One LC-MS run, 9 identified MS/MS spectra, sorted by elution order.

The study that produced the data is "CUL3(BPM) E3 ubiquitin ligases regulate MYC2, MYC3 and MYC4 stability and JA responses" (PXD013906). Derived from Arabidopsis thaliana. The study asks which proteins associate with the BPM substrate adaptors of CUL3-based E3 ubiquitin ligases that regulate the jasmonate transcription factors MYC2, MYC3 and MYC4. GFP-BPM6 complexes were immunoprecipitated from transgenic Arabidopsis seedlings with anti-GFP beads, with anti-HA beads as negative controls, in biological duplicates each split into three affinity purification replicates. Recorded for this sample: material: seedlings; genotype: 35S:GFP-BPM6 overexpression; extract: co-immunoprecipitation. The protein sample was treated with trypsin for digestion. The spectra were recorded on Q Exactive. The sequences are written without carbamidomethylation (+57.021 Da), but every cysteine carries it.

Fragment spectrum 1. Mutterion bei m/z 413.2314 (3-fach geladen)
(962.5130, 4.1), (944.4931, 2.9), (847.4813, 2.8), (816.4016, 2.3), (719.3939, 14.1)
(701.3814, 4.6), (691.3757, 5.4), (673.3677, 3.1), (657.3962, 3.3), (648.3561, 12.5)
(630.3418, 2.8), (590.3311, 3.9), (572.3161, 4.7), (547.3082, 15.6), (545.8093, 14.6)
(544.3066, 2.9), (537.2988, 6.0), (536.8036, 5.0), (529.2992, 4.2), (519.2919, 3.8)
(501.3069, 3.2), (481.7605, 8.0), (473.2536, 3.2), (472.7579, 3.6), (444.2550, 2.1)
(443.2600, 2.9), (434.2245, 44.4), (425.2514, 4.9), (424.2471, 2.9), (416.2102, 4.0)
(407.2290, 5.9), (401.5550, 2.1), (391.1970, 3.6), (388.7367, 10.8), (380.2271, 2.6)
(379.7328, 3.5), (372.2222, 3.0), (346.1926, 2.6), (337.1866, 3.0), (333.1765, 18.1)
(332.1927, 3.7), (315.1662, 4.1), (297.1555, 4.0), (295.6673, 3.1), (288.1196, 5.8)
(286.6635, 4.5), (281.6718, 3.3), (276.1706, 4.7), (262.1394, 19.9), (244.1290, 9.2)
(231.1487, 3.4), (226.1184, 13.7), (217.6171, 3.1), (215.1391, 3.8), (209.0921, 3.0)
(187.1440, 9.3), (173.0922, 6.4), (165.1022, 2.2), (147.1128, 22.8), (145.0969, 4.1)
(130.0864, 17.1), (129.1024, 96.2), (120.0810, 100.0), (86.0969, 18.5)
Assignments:
  86.0969 Imm-L/I
  120.0810 Imm-F
  129.1024 y1-H2O
  130.0864 y1-NH3
  147.1128 y1
  217.6171 y4++
  288.1196 int EAS
  337.1866 b6-H2O++
  346.1926 b6++
  407.2290 parent-H2O+++
  416.2102 y4-H2O
  434.2245 y4
  529.2992 y5-H2O
  547.3082 y5
  673.3677 b6-H2O
  691.3757 b6
Top candidate: KSKEFALEASK
Estimated confidence: 0.90
Neutral mass: 1236.672 Da

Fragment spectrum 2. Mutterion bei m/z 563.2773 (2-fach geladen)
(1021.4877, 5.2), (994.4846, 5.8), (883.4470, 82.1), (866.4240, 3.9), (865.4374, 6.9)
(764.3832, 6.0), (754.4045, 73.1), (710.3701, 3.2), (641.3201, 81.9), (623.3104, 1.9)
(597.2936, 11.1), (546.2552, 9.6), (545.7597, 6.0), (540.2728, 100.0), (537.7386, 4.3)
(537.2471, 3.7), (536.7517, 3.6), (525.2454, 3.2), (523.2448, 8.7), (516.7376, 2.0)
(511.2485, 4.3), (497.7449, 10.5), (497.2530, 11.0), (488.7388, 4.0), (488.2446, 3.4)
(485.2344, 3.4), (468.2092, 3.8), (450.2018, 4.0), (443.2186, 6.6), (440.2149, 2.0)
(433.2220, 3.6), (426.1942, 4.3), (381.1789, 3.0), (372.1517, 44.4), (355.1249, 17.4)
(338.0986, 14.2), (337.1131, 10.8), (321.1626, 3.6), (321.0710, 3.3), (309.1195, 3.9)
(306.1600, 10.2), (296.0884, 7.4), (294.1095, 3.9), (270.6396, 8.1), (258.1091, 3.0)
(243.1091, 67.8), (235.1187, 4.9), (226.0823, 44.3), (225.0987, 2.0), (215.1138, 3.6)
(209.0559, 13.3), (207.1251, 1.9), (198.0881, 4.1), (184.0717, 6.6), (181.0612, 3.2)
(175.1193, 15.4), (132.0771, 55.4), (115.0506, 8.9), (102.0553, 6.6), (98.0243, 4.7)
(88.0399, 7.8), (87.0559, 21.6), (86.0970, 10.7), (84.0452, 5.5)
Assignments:
  84.0452 Imm-E-H2O
  86.0970 Imm-L/I
  87.0559 a1
  102.0553 Imm-E
  175.1193 y1
  207.1251 int PH-CO
  215.1138 a2
  225.0987 b2-H2O
  226.0823 b2-NH3
  235.1187 int PH
  243.1091 b2
  258.1091 int QE
  270.6396 y4++
  306.1600 y2
  321.1626 y5++
  355.1249 b3-NH3
  372.1517 b3
  426.1942 y3-NH3
  433.2220 y7-H2O++
  443.2186 y3
  468.2092 b4-NH3
  485.2344 b4
  497.2530 y8-H2O++
  497.7449 y8-NH3++
  523.2448 y4-NH3
  540.2728 y4
  623.3104 y5-H2O
  641.3201 y5
  754.4045 y6
  865.4374 y7-H2O
  866.4240 y7-NH3
  883.4470 y7
  994.4846 y8-NH3
Top candidate: NQEITPHMR
Estimated confidence: 0.99
Neutral mass: 1124.540 Da

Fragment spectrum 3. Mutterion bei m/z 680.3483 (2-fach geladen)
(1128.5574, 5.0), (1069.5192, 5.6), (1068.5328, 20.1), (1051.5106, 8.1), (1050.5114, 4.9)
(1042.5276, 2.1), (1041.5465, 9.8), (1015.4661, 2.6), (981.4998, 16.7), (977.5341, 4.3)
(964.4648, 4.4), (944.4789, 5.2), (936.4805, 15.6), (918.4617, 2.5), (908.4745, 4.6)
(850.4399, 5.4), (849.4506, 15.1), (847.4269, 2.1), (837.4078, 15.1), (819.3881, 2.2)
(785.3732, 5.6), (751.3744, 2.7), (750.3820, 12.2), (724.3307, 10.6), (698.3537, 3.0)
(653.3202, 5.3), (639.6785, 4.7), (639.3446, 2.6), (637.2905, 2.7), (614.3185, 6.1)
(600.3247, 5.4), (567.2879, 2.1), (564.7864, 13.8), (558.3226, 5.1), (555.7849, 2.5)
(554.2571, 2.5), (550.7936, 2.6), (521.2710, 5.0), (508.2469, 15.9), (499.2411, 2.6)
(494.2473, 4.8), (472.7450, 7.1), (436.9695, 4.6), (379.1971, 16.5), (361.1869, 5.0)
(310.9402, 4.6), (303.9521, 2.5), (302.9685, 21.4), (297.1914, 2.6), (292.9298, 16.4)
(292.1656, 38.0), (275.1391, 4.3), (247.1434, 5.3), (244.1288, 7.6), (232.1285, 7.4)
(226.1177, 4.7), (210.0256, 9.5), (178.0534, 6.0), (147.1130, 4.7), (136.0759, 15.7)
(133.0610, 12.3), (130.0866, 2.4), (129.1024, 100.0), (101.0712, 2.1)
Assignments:
  133.0610 y1
  136.0759 Imm-Y
  232.1285 y2
  275.1391 b2-NH3
  292.1656 b2
  361.1869 b3-H2O
  379.1971 b3
  499.2411 b9-H2O++
  508.2469 b9++
  555.7849 b10-H2O++
  564.7864 b10++
  614.3185 b11++
  637.2905 int PVSSHE
  698.3537 y6
  785.3732 y7
  964.4648 y9-NH3
  981.4998 y9
  1015.4661 b9
  1050.5114 y10-H2O
  1051.5106 y10-NH3
  1068.5328 y10
  1128.5574 b10
Top candidate: YKSPVSSHELVN
Estimated confidence: 0.99
From protein: NAD(P)H-quinone oxidoreductase subunit K, chloroplastic (ndhK, P56756)
Organism: Arabidopsis thaliana
Neutral mass: 1358.682 Da

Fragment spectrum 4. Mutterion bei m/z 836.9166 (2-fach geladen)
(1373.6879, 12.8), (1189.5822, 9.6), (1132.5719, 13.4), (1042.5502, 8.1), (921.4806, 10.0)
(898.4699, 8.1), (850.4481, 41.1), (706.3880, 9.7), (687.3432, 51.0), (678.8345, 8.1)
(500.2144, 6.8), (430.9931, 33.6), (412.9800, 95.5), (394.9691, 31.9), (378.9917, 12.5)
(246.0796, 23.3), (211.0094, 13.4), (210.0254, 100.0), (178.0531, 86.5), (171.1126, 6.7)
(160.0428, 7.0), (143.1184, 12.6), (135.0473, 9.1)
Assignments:
  143.1184 a2
  171.1126 b2
  678.8345 y14-NH3++
  687.3432 y14++
  706.3880 y6
  850.4481 y8
  921.4806 y9
  1132.5719 y11
  1189.5822 y12
  1373.6879 y14
Top candidate: GIEPSGPNAGSPTFSVR
Estimated confidence: 0.90
Neutral mass: 1671.819 Da

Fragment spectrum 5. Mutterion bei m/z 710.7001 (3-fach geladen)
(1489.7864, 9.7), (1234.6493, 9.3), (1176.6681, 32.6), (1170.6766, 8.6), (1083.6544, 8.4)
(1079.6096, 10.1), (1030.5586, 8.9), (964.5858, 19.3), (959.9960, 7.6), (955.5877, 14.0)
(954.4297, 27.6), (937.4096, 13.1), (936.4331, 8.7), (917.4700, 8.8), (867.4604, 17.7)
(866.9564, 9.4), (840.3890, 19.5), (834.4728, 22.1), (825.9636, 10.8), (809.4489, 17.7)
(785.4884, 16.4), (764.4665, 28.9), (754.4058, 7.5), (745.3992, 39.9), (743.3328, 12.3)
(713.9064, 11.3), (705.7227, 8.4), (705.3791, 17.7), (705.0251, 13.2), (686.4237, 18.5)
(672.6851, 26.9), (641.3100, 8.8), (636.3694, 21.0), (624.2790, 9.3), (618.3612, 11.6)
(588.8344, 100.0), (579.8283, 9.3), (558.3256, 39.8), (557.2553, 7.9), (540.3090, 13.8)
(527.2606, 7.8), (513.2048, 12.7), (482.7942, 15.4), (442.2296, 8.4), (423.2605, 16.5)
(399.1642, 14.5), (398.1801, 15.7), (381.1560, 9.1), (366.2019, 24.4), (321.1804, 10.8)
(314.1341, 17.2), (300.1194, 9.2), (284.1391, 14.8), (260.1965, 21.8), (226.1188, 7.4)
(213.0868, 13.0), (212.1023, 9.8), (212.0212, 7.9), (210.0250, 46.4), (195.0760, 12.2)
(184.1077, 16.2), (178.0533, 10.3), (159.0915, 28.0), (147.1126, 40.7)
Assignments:
  147.1126 y1
  159.0915 Imm-W
  184.1077 a2
  195.0760 b2-NH3
  212.1023 b2
  213.0868 int DP
  260.1965 y2
  284.1391 int PW
  300.1194 int PDS
  314.1341 int PTD
  381.1560 b3-NH3
  398.1801 b3
  399.1642 int PWD
  423.2605 y3
  442.2296 int DKPT
  482.7942 y8++
  513.2048 b4
  527.2606 int PWDK
  540.3090 y9++
  579.8283 y10-H2O++
  588.8344 y10++
  624.2790 b5-NH3
  636.3694 y5
  641.3100 b5
  672.6851 y17+++
  705.0251 parent-NH3+++
  745.3992 y13++
  764.4665 y6
  809.4489 y14++
  866.9564 y15++
  867.4604 y15++ isotope
  937.4096 b8-NH3
  954.4297 b8
  959.9960 y16++
  964.5858 y8
  1079.6096 y9
  1176.6681 y10
  1489.7864 y13
Top candidate: NPWDKPTDPDSIKNVYLK
Estimated confidence: 0.99
From protein: NAD(P)H-quinone oxidoreductase subunit L, chloroplastic (ndhL, Q9CAC5)
Organism: Arabidopsis thaliana
Neutral mass: 2129.078 Da

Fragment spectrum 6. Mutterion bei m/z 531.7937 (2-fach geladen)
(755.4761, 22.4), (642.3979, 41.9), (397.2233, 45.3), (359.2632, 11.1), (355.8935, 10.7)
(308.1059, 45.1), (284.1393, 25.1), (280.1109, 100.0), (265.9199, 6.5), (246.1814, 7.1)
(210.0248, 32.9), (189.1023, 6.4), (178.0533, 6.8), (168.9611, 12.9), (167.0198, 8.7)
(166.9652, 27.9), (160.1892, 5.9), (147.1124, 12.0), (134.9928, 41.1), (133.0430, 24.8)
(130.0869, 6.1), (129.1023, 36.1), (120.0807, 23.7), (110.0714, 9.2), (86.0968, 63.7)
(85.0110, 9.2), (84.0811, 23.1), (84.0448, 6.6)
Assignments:
  84.0811 Imm-K-NH3
  86.0968 Imm-L/I
  120.0807 Imm-F
  129.1023 y1-H2O
  130.0869 y1-NH3
  133.0430 a1
  147.1124 y1
  246.1814 y2
  280.1109 a2
  284.1393 int PW
  308.1059 b2
  359.2632 y3
  397.2233 int LPW
  642.3979 y5
  755.4761 y6
Top candidate: CFLPWLVK
Estimated confidence: 0.99
From protein: Regulator of nonsense transcripts 1 homolog (UPF1, Q9FJR0)
Organism: Arabidopsis thaliana
Neutral mass: 1061.573 Da

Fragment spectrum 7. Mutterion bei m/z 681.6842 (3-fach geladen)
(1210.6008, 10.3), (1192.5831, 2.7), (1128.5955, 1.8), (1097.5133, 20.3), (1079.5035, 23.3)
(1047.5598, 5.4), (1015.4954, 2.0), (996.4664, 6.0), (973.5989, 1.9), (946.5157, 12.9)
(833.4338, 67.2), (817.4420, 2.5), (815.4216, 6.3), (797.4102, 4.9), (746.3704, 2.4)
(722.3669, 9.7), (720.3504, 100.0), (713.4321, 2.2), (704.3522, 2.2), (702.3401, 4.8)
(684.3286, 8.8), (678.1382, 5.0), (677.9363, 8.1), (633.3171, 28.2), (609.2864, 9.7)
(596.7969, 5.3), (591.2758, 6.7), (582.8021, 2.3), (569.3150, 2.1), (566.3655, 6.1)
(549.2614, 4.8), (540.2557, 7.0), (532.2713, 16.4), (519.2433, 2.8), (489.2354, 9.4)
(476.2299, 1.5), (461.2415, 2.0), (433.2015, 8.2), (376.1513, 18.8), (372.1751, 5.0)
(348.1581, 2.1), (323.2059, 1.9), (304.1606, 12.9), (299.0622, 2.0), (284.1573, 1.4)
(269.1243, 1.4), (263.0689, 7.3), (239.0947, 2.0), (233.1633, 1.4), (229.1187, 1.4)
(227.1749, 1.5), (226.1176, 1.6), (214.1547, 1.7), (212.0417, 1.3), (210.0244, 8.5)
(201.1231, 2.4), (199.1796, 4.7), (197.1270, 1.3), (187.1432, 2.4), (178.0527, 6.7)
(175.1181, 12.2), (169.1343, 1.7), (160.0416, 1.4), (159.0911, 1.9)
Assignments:
  175.1181 y1
  199.1796 int LI-CO
  201.1231 int LS
  227.1749 int LI
  229.1187 int DL
  263.0689 b2
  304.1606 y2
  348.1581 a3
  376.1513 b3
  433.2015 y3
  461.2415 a4
  489.2354 b4
  532.2713 y4
  540.2557 b9-H2O++
  549.2614 b9++
  596.7969 b10-H2O++
  633.3171 y5
  702.3401 y6-H2O
  720.3504 y6
  746.3704 b6
  797.4102 b14-NH3++
  815.4216 y7-H2O
  833.4338 y7
  946.5157 y8
  996.4664 b8
  1047.5598 y9
  1079.5035 b9-H2O
  1097.5133 b9
  1192.5831 b10-H2O
  1210.6008 b10
Top candidate: M[+15.9949]DLIKESYTILSTVEER
Estimated confidence: 0.99
Neutral mass: 2042.031 Da

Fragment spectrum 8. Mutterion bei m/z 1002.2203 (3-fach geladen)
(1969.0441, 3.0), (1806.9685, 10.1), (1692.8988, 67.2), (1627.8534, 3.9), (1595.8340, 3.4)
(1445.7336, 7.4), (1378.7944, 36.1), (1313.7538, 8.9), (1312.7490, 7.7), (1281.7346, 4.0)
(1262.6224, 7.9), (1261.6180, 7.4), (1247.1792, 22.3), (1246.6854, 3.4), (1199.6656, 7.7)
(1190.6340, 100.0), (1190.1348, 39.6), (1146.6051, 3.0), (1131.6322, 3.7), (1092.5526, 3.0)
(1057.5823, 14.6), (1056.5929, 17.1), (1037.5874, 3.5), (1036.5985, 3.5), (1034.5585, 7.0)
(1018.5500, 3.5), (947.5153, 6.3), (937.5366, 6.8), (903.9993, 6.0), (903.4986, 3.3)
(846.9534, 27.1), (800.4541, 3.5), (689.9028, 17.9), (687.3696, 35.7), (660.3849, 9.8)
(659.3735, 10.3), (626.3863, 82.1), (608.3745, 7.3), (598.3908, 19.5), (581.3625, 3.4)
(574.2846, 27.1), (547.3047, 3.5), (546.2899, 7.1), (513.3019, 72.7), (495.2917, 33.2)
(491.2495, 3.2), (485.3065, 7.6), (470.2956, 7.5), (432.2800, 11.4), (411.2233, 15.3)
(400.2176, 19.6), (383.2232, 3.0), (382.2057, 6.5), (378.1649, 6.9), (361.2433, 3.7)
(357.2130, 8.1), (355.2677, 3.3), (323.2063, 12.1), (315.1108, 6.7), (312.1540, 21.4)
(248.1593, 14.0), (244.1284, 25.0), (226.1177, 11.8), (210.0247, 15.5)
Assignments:
  244.1284 a3
  248.1593 y2
  312.1540 int PVD
  315.1108 int PGC
  323.2063 int PPK
  355.2677 int KLI
  357.2130 int DKL
  361.2433 y3
  378.1649 int DVY
  382.2057 b4-H2O
  400.2176 b4
  411.2233 int PVDV
  432.2800 y4
  470.2956 int DKLI
  485.3065 a5
  491.2495 int DVYL
  495.2917 b5-H2O
  513.3019 b5
  547.3047 y5
  574.2846 int PVDVY
  598.3908 a6
  608.3745 b6-H2O
  626.3863 b6
  660.3849 y6
  687.3696 int PVDVYL
  689.9028 y13++
  846.9534 y16++
  903.4986 y17++
  903.9993 y17++ isotope
  937.5366 b9
  1034.5585 y19++
  1036.5985 b10
  1056.5929 y10
  1190.1348 y22++
  1190.6340 y22++ isotope
  1199.6656 b11
  1246.6854 y23++
  1281.7346 y12
  1312.7490 b12
  1313.7538 b12 isotope
  1378.7944 y13
  1595.8340 y15
  1692.8988 y16
  1969.0441 y18
Top candidate: GVDKLIPVDVYLPGCPPKPEAVIDAITK
Estimated confidence: 0.99
From protein: NAD(P)H-quinone oxidoreductase subunit K, chloroplastic (ndhK, P56756)
Organism: Arabidopsis thaliana
Neutral mass: 3003.639 Da

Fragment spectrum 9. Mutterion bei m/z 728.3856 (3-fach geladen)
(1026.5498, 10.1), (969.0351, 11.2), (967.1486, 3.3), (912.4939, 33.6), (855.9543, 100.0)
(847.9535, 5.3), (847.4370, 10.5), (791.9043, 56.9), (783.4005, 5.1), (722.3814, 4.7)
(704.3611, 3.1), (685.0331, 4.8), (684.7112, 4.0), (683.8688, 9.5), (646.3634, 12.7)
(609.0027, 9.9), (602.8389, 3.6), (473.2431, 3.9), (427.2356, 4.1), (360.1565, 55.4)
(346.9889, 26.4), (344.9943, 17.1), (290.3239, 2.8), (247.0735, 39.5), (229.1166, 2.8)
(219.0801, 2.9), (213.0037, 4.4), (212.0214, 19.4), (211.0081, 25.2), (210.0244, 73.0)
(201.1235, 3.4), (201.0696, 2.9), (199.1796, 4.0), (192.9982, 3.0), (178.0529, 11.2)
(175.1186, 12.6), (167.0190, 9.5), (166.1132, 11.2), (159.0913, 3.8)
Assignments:
  166.1132 y2++
  175.1186 y1
  201.1235 int LS
  219.0801 a2
  229.1166 int DL
  247.0735 b2
  360.1565 b3
  473.2431 b4
  646.3634 y16+++
  683.8688 y11++
  722.3814 parent-H2O+++
  791.9043 y13++
  847.4370 y14-NH3++
  855.9543 y14++
  912.4939 y15++
  969.0351 y16++
  1026.5498 y17++
Top candidate: MDLIKESYTILSTVEERR
Estimated confidence: 0.90
Neutral mass: 2182.135 Da